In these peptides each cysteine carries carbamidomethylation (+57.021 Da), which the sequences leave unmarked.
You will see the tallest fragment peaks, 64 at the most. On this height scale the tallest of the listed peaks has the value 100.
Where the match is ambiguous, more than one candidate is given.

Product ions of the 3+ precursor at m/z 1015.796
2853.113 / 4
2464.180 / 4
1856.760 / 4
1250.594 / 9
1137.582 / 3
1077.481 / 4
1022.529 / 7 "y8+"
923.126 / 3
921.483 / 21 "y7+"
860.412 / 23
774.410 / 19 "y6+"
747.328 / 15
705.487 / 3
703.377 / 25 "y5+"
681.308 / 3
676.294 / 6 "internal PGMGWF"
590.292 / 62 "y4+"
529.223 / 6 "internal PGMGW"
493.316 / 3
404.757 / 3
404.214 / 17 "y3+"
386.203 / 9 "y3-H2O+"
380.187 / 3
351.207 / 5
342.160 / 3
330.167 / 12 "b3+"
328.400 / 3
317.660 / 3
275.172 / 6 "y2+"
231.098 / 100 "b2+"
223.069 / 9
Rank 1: TEVPGMGWFAICTDTENNTFALWEQK
Chance of being right: 0.90
Next best: none
Chemical formula: C136H197N33O43S2
Monoisotopic mass: 3044.3684 Da
Bond coverage: 9 of 25
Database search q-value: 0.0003
From protein: Putative glyoxalase/bleomycin resistance domain protein (NVIE_014480, A0A060HGD4)
Residues: 103-128
Protein's organism: Nitrososphaera viennensis
Precursor neutral mass: 3044.366 Da

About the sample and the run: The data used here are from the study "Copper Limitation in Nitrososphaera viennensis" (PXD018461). Sample species: Nitrososphaera viennensis EN76. Recorded for this sample: strain: EN76; material: cells; treatment: copper limitation (TETA chelator); time: 13 days; extract: TRIzol protein extract. The protein sample was treated with trypsin for digestion. Spectrometer: Q Exactive Plus. Processing: isotope clusters collapsed and converted to charge 1; other peaks left as measured.